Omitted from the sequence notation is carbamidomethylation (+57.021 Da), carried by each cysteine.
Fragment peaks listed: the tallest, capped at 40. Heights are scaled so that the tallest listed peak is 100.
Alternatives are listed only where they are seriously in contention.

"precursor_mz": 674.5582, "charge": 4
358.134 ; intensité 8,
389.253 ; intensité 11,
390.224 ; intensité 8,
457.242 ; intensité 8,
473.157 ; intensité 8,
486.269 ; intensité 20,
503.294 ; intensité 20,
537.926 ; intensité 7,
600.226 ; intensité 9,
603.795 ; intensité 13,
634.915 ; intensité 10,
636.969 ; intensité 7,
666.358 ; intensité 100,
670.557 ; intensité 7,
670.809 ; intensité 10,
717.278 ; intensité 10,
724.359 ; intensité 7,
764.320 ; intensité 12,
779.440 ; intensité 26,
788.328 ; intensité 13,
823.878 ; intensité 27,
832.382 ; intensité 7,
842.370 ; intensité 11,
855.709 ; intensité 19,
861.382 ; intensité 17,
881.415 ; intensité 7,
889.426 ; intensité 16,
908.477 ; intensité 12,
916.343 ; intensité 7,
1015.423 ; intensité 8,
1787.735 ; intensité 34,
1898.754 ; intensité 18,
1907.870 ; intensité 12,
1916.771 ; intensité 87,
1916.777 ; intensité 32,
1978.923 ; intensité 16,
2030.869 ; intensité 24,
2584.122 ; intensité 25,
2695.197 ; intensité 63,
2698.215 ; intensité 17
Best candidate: LGDNADMAMIELVDFNELYNGGKK with a calcium ion in place of two protons (+37.947 Da) (unlocalised)
ID confidence: low, 40%
Precursor neutral mass: 2694.204 Da
Matched peaks:
666.358  y6
1916.771  b17
2695.197  parent
1787.735  b16
823.878  y14-NH3++
779.440  y7
503.294  y5
486.269  y5-NH3
1898.754  b17-H2O
861.382  y23+++
1978.923  y17
788.328  b8
1907.870  y16
908.477  y8
389.253  y4
842.370  y22+++
717.278  b7
1015.423  b10-NH3
358.134  int GDNA
390.224  y7++
832.382  y14++

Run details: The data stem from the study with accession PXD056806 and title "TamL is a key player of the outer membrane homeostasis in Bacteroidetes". The sample was prepared from Flavobacterium johnsoniae. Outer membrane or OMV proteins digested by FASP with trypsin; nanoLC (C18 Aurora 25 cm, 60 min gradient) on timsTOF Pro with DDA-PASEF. Sample conditions: medium: CYE medium. Protein cleavage by trypsin. Spectrometer: timsTOF Pro.